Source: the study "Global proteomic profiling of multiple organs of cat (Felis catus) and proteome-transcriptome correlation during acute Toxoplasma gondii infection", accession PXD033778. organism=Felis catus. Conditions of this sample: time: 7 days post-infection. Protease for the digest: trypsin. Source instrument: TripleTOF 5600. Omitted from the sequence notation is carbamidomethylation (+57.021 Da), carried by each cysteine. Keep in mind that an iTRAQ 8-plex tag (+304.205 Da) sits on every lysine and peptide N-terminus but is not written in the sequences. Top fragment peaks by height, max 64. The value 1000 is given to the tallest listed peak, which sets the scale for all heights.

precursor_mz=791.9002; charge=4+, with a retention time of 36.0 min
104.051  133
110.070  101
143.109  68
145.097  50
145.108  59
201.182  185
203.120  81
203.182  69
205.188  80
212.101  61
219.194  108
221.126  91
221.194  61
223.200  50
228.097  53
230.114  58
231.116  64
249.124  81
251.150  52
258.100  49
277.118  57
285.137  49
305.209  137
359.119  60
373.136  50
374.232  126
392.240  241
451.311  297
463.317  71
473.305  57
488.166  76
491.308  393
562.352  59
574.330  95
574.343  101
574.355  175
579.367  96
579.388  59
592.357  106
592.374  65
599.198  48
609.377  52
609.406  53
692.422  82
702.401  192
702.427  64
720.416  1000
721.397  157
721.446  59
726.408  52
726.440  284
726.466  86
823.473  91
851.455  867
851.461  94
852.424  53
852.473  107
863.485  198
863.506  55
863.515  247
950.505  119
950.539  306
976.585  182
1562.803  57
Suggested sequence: SVTQMVMGSTFEDDQEVIHFQK
Certainty: 99%
Calculated mass: 3163.5779 Da | Mass error: -2.0 ppm | Explained intensity: 57% | Backbone bonds with an ion: 12 of 21 | Protein: Cytochrome P450 family 20 subfamily A member 1 (CYP20A1, A0ABI7ZVH4) | Residues: 175-196 | Taxon: Felis catus | Residues whose order the peaks leave open: M7-E12, D13-V17
Assigned peaks:
- 451.31: y1+
- 579.37: y2+
- 726.44: y3+
- 863.51: y4+
- 976.59: y5+
- 1562.80: y10+
- 392.24: b1+
- 491.31: b2+
- 592.36: b3+
- 720.42: b4+
- 851.46: b5+
- 950.54: b6+
- 562.35: y2-NH3+
- 473.31: b2-H2O+
- 574.36: b3-H2O+
- 702.40: b4-H2O+
- 463.32: a2+
- 692.42: a4+
- 203.12: int. MV-CO
- 212.10: int. TQ-H2O
- 221.13: int. TF-CO
- 230.11: int. TQ
- 231.12: int. MV
- 249.12: int. TF
- 251.15: int. IH
- 277.12: int. FE
- 359.12: int. DDQ
- 373.14: int. DQE
- 104.05: immonium M
- 110.07: immonium H
- 305.21: intact tag